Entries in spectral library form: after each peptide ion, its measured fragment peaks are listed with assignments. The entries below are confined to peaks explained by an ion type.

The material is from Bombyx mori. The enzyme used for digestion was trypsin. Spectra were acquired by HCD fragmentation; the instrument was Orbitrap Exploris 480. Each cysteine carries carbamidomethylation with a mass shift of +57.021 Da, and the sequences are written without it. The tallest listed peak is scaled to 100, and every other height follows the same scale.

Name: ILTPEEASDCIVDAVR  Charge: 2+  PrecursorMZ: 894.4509
[175.120,47%] [y1]  [199.182,72%] [a2]
[227.177,94%] [b2]  [328.226,21%] [b3]
[345.226,43%] [y3]  [356.147,38%] [int. PEE]
[427.186,20%] [int. PEEA]  [460.255,21%] [y4]
[559.324,22%] [y5]  [730.843,52%] [y13²⁺]
[772.364,10%] [y14-H2O²⁺]  [781.367,19%] [y14²⁺]
[832.441,38%] [y7]  [885.941,22%] [parent-NH3²⁺]
[947.468,29%] [y8]  [1034.500,68%] [y9]
[1105.539,62%] [y10]  [1234.583,60%] [y11]
[1363.628,29%] [y12]  [1460.680,100%] [y13]
[1561.727,17%] [y14]
Estimated probability: 99%

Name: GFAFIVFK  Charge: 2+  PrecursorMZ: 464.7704
[120.082,77%] [F immonium]  [129.103,7%] [y1-H2O]
[130.087,4%] [y1-NH3]  [147.114,12%] [y1]
[177.103,100%] [a2]  [185.166,2%] [int. IV-CO]
[191.119,13%] [int. FA-CO]  [205.099,27%] [b2]
[213.161,3%] [int. IV]  [219.114,17%] [int. FA]
[219.151,3%] [int. VF-CO]  [233.167,4%] [int. FI-CO]
[247.145,1%] [int. VF]  [261.162,7%] [int. FI]
[276.135,6%] [b3]  [276.172,3%] [y2-H2O]
[294.183,28%] [y2]  [332.199,23%] [int. AFI]
[360.230,4%] [int. FIV]  [393.253,15%] [y3]
[431.268,6%] [int. AFIV]  [506.336,8%] [y4]
[653.407,9%] [y5]  [724.444,19%] [y6]
Estimated probability: 99%

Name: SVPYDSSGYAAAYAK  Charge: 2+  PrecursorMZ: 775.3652
[159.114,67%] [a2]  [187.108,13%] [b2]
[200.141,4%] [y2-H2O]  [207.114,4%] [int. YA-CO]
[218.151,21%] [y2]  [233.130,100%] [int. PY-CO]
[235.109,5%] [int. YA]  [261.125,35%] [int. PY]
[306.147,4%] [int. YAA]  [376.153,44%] [int. PYD]
[381.215,19%] [y3]  [452.255,20%] [y4]
[463.186,9%] [int. PYDS]  [523.290,13%] [y5]
[594.324,14%] [y6]  [607.236,5%] [int. PYDSSG]
[682.320,8%] [y13²⁺]  [757.384,6%] [y7]
[814.417,20%] [y8]  [901.443,17%] [y9]
[988.485,33%] [y10]  [1085.503,4%] [y11-H2O]
[1103.512,52%] [y11]  [1266.571,24%] [y12]
[1363.623,11%] [y13]
Estimated probability: 99%

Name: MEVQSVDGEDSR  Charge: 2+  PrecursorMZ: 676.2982
[158.093,5%] [y1-NH3]  [175.120,27%] [y1]
[198.089,5%] [int. QS-H2O]  [216.099,6%] [int. QS]
[228.135,14%] [int. VQ]  [233.097,41%] [a2]
[261.092,100%] [b2]  [262.153,46%] [y2]
[297.160,6%] [int. VQS-H2O]  [315.168,5%] [int. VQS]
[360.162,16%] [b3]  [377.184,9%] [y3]
[487.718,3%] [y9-H2O²⁺]  [488.217,6%] [b4]
[557.247,3%] [b5-H2O]  [563.246,42%] [y5]
[678.273,34%] [y6]  [777.343,22%] [y7]
[846.371,3%] [b8]  [864.377,77%] [y8]
[974.427,9%] [y9-H2O]  [975.410,23%] [b9]
[992.438,33%] [y9]  [1091.508,25%] [y10]
[1220.541,6%] [y11]
Estimated probability: 99%

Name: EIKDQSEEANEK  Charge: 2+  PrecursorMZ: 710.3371
[147.113,38%] [y1]  [215.140,89%] [a2]
[225.124,6%] [b2-H2O]  [242.187,9%] [int. IK]
[243.136,6%] [b2]  [244.097,7%] [int. DQ]
[244.130,10%] [int. KD]  [258.146,28%] [y2-H2O]
[276.158,20%] [y2]  [372.189,5%] [y3-H2O]
[373.174,11%] [y3-NH3]  [390.199,28%] [y3]
[444.214,6%] [y4-NH3]  [461.239,35%] [y4]
[468.249,28%] [b4-H2O]  [485.274,9%] [int. IKDQ]
[486.258,11%] [b4]  [580.761,12%] [y10-NH3²⁺]
[589.275,60%] [y10²⁺]  [596.312,9%] [b5-H2O]
[645.813,13%] [y11²⁺]  [683.340,7%] [b6-H2O]
[701.332,51%] [parent-H2O²⁺]  [719.328,19%] [y6]
[788.342,7%] [y7-H2O]  [806.359,59%] [y7]
[916.404,5%] [y8-H2O]  [917.391,29%] [y8-NH3]
[934.412,34%] [y8]  [941.439,5%] [b8-H2O]
[1012.463,6%] [b9-H2O]  [1031.432,16%] [y9-H2O]
[1032.416,13%] [y9-NH3]  [1049.445,100%] [y9]
[1127.497,6%] [b10-NH3]  [1160.525,5%] [y10-NH3]
[1177.547,43%] [y10]
Estimated probability: 99%

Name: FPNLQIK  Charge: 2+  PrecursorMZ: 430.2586
[101.072,7%] [Q immonium]  [120.082,100%] [F immonium]
[129.103,29%] [y1-H2O]  [130.087,14%] [y1-NH3]
[147.114,33%] [y1]  [200.141,3%] [int. NL-CO]
[212.104,13%] [int. PN]  [217.136,10%] [a2]
[228.136,4%] [int. NL]  [242.152,6%] [int. LQ]
[242.188,5%] [y2-H2O]  [245.131,5%] [b2]
[260.199,38%] [y2]  [325.189,8%] [int. PNL]
[348.211,5%] [y6-NH3²⁺]  [356.194,7%] [int. NLQ]
[356.724,25%] [y6²⁺]  [370.248,3%] [y3-H2O]
[371.232,5%] [y3-NH3]  [388.258,4%] [y3]
[453.249,11%] [int. PNLQ]  [501.342,10%] [y4]
[566.338,3%] [int. PNLQI]  [598.359,4%] [y5-NH3]
[615.388,27%] [y5]  [712.440,18%] [y6]
Estimated probability: 99%